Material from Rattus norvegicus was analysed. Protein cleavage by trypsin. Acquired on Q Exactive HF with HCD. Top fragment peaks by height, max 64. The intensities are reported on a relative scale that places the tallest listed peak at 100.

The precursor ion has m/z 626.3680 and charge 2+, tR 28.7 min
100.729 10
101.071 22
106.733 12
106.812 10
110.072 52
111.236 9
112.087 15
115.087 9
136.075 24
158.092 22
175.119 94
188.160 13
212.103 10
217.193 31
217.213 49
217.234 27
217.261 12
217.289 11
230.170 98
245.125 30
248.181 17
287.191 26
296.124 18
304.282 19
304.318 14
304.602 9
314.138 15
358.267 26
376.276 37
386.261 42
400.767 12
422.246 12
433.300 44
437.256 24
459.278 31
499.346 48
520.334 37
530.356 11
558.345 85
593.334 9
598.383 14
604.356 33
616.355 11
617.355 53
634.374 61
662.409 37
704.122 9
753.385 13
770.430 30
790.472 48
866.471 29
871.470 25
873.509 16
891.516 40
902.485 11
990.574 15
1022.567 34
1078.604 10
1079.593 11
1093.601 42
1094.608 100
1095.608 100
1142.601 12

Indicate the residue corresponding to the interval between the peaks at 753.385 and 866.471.
gap=113.086; residue=leucine or isoleucine (L/I); residue mass=113.084

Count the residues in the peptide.
9 amino acid residues.

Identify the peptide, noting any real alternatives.
1. (+229.16)-GVLYQTVSR, 99%

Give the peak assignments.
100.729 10 unassigned
101.071 22 immonium Q
106.733 12 unassigned
106.812 10 unassigned
110.072 52 unassigned
111.236 9 unassigned
112.087 15 immonium R-NH3
115.087 9 unassigned
136.075 24 immonium Y
158.092 22 y1-NH3
175.119 94 y1
188.160 13 unassigned
212.103 10 unassigned
217.193 31 unassigned
217.213 49 unassigned
217.234 27 unassigned
217.261 12 unassigned
217.289 11 unassigned
230.170 98 tag ion
245.125 30 y2-NH3
248.181 17 unassigned
287.191 26 b1
296.124 18 unassigned
304.282 19 unassigned
304.318 14 unassigned
304.602 9 unassigned
314.138 15 unassigned
358.267 26 a2
376.276 37 unassigned
386.261 42 b2
400.767 12 unassigned
422.246 12 unassigned
433.300 44 unassigned
437.256 24 unassigned
459.278 31 unassigned
499.346 48 b3
520.334 37 unassigned
530.356 11 unassigned
558.345 85 unassigned
593.334 9 unassigned
598.383 14 unassigned
604.356 33 unassigned
616.355 11 unassigned
617.355 53 prec-H2O^2+
634.374 61 unassigned
662.409 37 b4
704.122 9 unassigned
753.385 13 y6
770.430 30 unassigned
790.472 48 b5
866.471 29 y7
871.470 25 unassigned
873.509 16 b6-H2O
891.516 40 b6
902.485 11 unassigned
990.574 15 b7
1022.567 34 unassigned
1078.604 10 unassigned
1079.593 11 unassigned
1093.601 42 unassigned
1094.608 100 unassigned
1095.608 100 unassigned
1142.601 12 unassigned

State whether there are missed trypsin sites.
No missed sites.

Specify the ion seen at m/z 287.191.
For m/z 287.191, the assignment is b1: the first residue (G), charge 1+.